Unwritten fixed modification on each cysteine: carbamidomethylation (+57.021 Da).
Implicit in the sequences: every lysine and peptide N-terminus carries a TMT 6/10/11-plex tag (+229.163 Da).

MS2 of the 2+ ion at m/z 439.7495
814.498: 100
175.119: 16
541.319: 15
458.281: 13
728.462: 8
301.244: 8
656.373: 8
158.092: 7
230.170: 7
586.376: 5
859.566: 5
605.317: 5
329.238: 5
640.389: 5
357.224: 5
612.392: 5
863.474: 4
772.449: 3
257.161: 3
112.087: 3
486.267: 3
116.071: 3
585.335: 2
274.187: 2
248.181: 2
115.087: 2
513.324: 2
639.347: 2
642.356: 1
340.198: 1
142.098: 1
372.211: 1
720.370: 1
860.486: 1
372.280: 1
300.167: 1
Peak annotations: nothing assigned
Candidates: no confident match
Neutral mass: 877.484 Da

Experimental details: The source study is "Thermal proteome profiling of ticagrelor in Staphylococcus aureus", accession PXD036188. Sample source (organism): Staphylococcus aureus. Recorded for this sample: tmt mix: ticagrelor doses and temperatures (2D thermal proteome profiling). The digest was prepared with trypsin. MS instrument: Q Exactive.